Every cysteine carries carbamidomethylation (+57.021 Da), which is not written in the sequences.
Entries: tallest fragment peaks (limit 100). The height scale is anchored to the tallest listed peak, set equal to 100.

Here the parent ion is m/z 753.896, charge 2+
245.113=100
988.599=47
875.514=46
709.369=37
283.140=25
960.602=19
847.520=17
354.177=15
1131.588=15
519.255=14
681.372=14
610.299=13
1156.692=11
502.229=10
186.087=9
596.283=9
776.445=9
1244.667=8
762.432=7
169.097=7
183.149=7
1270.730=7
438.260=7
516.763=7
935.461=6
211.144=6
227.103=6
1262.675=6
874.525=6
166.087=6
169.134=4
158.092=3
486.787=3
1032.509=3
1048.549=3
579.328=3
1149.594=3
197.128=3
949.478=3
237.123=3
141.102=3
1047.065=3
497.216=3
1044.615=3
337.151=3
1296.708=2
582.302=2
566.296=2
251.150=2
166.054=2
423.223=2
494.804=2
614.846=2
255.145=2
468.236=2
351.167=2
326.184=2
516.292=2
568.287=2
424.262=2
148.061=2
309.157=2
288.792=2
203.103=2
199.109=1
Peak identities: y(2) = 245.113 | b(6) = 709.369 | b(10)-H2O = 1131.588 | a(6) = 681.372 | b(5) = 610.299 | internal PDFHV = 596.283 | b(11)-H2O = 1244.667 | a(2) = 183.149 | b(8) = 935.461 | b(2) = 211.144 | y(2)-H2O = 227.103 | b(11) = 1262.675 | b(9) = 1048.549 | b(10) = 1149.594 | internal PDFH = 497.216 | a(5) = 582.302 | b(10)-H2O^2 = 566.296 | b(8)^2 = 468.236 | y(1) = 148.061
Suggested sequence: LPDFHVPEITIPE
Assignment confidence: confident
PTMs: none | Backbone bonds with an ion: 8 of 12 | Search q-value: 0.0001 | Protein match: Apolipoprotein B-100 (Apob, E9Q414) | Location: 2702-2714 | Species: Mus musculus | Measured neutral mass: 1505.777 Da | Order not shown by the fragments: L1-P2, D3-H5, P7-E8

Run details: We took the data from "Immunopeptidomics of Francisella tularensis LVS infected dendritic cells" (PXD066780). Take into account that no protease digestion was applied to these peptides. MS used: Q Exactive.